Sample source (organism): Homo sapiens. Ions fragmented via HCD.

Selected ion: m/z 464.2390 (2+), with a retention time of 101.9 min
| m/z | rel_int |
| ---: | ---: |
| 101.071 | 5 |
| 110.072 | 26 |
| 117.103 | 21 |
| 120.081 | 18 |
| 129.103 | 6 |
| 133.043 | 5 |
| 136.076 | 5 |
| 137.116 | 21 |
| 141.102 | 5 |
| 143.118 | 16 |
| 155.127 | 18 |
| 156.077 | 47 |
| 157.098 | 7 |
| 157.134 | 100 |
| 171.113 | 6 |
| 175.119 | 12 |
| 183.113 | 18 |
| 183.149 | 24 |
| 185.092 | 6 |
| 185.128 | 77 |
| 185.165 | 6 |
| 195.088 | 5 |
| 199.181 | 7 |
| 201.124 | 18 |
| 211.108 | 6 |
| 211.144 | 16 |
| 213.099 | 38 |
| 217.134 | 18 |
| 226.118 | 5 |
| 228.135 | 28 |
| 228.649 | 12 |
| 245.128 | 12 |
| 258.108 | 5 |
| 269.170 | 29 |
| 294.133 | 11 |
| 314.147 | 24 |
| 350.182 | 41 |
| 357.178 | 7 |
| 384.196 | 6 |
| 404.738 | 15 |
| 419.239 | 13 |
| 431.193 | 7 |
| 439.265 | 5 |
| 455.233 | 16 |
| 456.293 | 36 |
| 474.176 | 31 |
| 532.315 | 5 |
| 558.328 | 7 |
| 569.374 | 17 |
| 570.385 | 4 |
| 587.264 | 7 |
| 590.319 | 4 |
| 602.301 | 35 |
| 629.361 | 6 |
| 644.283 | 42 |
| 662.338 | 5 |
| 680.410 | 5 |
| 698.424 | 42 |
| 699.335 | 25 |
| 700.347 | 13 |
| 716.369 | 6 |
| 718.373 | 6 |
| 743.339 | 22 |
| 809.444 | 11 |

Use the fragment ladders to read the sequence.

A precursor at m/z 464.2390 with charge 2+ means a neutral mass of 926.463 Da.

y series read C-terminus first; origin at water plus a proton (19.018):
y1 156.077: +137.059 = H
y2 213.099: +57.022 = G
y3 314.147: +101.048 = T
y4 474.176: +160.029 = C(+57.02)
y5 587.264: +113.088 = L/I
y6 644.283: +57.019 = G
y7 743.339: +99.056 = V
Last y -> MH+ (whole peptide): 184.13 = a mass that would fit A + L/I

Reading, N- to C-terminus: [gap 184.13]VGLC(cam)TGH (unresolved stretches are given as masses). L stands for leucine or isoleucine, which have the same mass.

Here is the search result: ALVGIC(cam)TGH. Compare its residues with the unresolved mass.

184.13 Da is AL, whose residues add up to 184.121.
The whole peptide comes to 926.464 Da, against 926.463 measured.

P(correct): 99%
Annotation:
- a2, 157.134
- b2, 185.128
- y1, 156.077
- y6, 644.283
- y2, 213.099
- y4, 474.176
- imm. H, 110.072
- y3, 314.147
- y7, 743.339
- p-H2O++, 455.233
- y5++, 294.133
- y5, 587.264
- y2-H2O, 195.088
- imm. C(cam), 133.043